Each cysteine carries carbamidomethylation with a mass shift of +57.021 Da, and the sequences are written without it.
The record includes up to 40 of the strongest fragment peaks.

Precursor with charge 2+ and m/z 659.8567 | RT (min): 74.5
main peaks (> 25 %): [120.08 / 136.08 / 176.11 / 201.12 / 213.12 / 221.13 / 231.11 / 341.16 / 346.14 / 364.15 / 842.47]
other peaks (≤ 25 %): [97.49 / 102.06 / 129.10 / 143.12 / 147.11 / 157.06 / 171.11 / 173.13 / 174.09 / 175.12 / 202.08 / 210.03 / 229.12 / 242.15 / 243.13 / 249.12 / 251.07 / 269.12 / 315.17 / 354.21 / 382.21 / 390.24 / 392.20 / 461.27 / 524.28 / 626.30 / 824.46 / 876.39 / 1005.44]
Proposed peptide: FTDIPNGLAAATK [0.99]
Mods: none
Molecular formula: C59H95N15O19
Calculated mass: 1317.6929 Da
Mass error: +4.5 ppm
Backbone bonds with an ion: 6 of 12
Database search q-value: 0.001
Measured neutral mass: 1317.699 Da
Ion assignments: 147.11 (y1), 390.24 (y4), 461.27 (y5), 842.47 (y9), 249.12 (b2), 364.15 (b3), 129.10 (y1-H2O), 824.46 (y9-H2O), 231.11 (b2-H2O), 346.14 (b3-H2O), 221.13 (a2), 143.12 (internal GL-CO), 171.11 (internal GL), 201.12 (internal DI-CO), 229.12 (internal DI), 242.15 (internal GLA), 269.12 (internal PNG), 315.17 (internal AAAT), 382.21 (internal IPNG), 524.28 (internal PNGLAA), 120.08 (imm F)

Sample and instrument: The sample: organism: Montipora capitata; material: coral tissue and skeletal matrix. The protease used was trypsin. Tandem mass spectra were obtained on Q Exactive by means of HCD fragmentation.